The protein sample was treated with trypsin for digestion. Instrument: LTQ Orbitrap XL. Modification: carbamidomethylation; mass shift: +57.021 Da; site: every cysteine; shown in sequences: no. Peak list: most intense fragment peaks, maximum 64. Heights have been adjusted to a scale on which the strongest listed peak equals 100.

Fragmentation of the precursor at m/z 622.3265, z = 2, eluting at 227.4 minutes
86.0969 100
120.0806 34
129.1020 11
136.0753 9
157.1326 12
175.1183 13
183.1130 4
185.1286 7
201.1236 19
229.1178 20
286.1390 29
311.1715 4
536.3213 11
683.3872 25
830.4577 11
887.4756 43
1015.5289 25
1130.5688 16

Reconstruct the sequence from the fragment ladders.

Precursor m/z 622.3265 at 2+ works out to 1242.638 Da neutral mass.

Take water plus a proton (19.018) as the start and read the y series from the C-terminus:
y1 175.1183: +156.1005 = R
y? 536.3213: +361.2030 = a gap of unknown composition
y? 683.3872: +147.0659 = F
y? 830.4577: +147.0705 = F
y? 887.4756: +57.0179 = G
y? 1015.5289: +128.0533 = a gap that could be Q, or A + G
y? 1130.5688: +115.0399 = D
Taking the last y ion from MH+ leaves 113.08 = L/I

b series, N-terminal end first, starting from the mass of a proton (1.007):
b2 229.1178: +228.1105 = a gap that could be D + L/I, or E + V, or M + P
b3 286.1390: +57.0212 = G

Joining the ladders at b 286.1390 and y 887.4756: 71.04 = A

From these steps alone: LDGAGFF<gap 361.2030>R. L is written for L/I.

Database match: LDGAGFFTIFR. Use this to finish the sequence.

The gap of 361.2030 is TIF, calculated 361.200.
Whole peptide: calculated 1242.640 Da, measured 1242.638.

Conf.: 99%
Ions assigned: 86.0969 (imm L/I), 120.0806 (imm F), 175.1183 (y1), 201.1236 (a2), 229.1178 (b2), 286.1390 (b3), 536.3213 (y4), 683.3872 (y5), 830.4577 (y6), 887.4756 (y7), 1015.5289 (y9), 1130.5688 (y10)